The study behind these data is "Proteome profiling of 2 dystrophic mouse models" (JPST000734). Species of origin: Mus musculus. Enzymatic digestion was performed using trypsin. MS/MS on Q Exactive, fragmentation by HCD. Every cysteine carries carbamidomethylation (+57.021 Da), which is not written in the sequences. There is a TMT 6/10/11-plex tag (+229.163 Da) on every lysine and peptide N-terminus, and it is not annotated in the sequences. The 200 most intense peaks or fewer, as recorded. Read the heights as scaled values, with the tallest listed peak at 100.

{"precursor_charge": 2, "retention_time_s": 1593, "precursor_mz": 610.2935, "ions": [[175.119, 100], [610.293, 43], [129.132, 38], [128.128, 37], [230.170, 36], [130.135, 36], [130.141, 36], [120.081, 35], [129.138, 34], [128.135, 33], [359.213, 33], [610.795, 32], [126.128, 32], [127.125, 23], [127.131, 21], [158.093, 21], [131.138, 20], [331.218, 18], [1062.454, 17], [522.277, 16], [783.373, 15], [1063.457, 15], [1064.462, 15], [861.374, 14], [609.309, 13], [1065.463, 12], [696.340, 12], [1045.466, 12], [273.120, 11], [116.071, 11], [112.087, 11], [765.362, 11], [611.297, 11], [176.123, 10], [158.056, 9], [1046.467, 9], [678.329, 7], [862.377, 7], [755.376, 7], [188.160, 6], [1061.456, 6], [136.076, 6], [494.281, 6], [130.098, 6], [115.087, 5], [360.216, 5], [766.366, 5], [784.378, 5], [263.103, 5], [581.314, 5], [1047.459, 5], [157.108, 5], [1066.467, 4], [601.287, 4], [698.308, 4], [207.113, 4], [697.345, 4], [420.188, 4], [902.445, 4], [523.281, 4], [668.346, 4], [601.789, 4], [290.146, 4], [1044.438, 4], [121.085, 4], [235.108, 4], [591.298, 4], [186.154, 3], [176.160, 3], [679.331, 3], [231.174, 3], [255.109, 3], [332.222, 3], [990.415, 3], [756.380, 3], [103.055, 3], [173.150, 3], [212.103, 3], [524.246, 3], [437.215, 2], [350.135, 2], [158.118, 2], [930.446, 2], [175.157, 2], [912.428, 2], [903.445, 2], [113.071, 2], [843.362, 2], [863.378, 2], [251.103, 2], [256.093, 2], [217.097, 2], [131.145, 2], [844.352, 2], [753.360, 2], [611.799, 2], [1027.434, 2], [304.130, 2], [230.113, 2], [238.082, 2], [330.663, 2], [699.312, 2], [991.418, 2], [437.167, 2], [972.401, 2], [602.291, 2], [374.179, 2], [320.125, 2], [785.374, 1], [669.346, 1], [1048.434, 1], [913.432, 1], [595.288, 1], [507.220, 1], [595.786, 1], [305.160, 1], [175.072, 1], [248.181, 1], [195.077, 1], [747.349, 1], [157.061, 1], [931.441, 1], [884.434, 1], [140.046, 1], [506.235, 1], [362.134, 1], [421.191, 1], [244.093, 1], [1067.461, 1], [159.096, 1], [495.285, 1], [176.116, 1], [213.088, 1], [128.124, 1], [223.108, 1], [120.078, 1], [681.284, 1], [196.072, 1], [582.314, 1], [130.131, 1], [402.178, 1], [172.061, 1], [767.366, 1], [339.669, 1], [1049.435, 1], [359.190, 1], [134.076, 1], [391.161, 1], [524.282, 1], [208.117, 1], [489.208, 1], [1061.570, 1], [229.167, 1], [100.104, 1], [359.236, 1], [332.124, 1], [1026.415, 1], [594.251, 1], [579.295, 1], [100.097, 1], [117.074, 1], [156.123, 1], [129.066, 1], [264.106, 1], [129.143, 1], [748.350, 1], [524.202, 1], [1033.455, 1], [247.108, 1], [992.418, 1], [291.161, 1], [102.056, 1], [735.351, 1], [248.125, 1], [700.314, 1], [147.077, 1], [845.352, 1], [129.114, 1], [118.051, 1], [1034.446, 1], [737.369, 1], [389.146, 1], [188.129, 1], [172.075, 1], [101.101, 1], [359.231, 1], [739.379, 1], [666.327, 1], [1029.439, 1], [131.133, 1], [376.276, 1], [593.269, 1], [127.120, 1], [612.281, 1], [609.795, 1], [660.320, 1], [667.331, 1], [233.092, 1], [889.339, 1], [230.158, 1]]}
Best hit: EYSSSFDR
Certainty: 99%
Modifications: only the fixed ones
Chemical formula: C50[13C]4H79N12[15N]O19
Bonds covered: 6 of 7
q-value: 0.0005
Protein match: Mitochondrial carrier homolog 2 (Mtch2, Q791V5)
Position in protein: 112-119
Organism: Mus musculus
Precursor neutral mass: 1218.572 Da
Explained peaks:
y1: 175.119
y2: 290.146
y3: 437.215
y4: 524.246
y6: 698.308
y7: 861.374
b1: 359.213
b2: 522.277
b4: 696.340
b5: 783.373
b6: 930.446
b7: 1045.466
y1-H2O: 157.108
y1-NH3: 158.093
y2-NH3: 273.120
y3-NH3: 420.188
y4-H2O: 506.235
y4-NH3: 507.220
y5-H2O: 593.269
y5-NH3: 594.251
y6-NH3: 681.284
y7-H2O: 843.362
y7-NH3: 844.352
b3-H2O: 591.298
b4-H2O: 678.329
b5-H2O: 765.362
b6-H2O: 912.428
a1: 331.218
a2: 494.281
a3: 581.314
a4: 668.346
a5: 755.376
a6: 902.445
prec-H2O++: 601.287
prec++: 610.293
internal-SS-CO: 147.077
internal-SS-H2O: 157.061
internal-SS: 175.072
internal-SF-CO: 207.113
internal-SF-H2O: 217.097
internal-YS-CO: 223.108
internal-YS-H2O: 233.092
internal-SF: 235.108
internal-YS: 251.103
internal-FD: 263.103
internal-SFD-H2O: 332.124
internal-SFD: 350.135
internal-SSFD: 437.167
E immonium: 102.056
R-NH3 immonium: 112.087
F immonium: 120.081
R immonium: 129.114
Y immonium: 136.076
intact tag: 230.170
reporter ion: 126.128
reporter ion: 127.120
reporter ion: 127.125
reporter ion: 127.131
reporter ion: 128.124
reporter ion: 128.128
reporter ion: 128.135
reporter ion: 129.132
reporter ion: 129.138
reporter ion: 129.143
reporter ion: 130.131
reporter ion: 130.135
reporter ion: 130.141
reporter ion: 131.133
reporter ion: 131.138
reporter ion: 131.145
F immonium isotope: 121.085
y1-NH3 isotope: 159.096
y1 isotope: 176.123
internal-SF-CO isotope: 208.117
intact tag isotope: 231.174
internal-FD isotope: 264.106
a1 isotope: 332.222
b1 isotope: 360.216
y3-NH3 isotope: 421.191
a2 isotope: 495.285
b2 isotope: 523.281
b2 2nd isotope: 524.282
a3 isotope: 582.314
prec-H2O++ isotope: 601.789
prec-H2O++ 2nd isotope: 602.291
prec++ isotope: 610.795
prec++ 2nd isotope: 611.297
prec++ 3rd isotope: 611.799
a4 isotope: 669.346
b4-H2O isotope: 679.331
b4 isotope: 697.345
y6 isotope: 699.312
y6 2nd isotope: 700.314
a5 isotope: 756.380
b5-H2O isotope: 766.366
b5-H2O 2nd isotope: 767.366
b5 isotope: 784.378
y7-NH3 isotope: 845.352
y7 isotope: 862.377
y7 2nd isotope: 863.378
a6 isotope: 903.445
b6-H2O isotope: 913.432
b7 isotope: 1046.467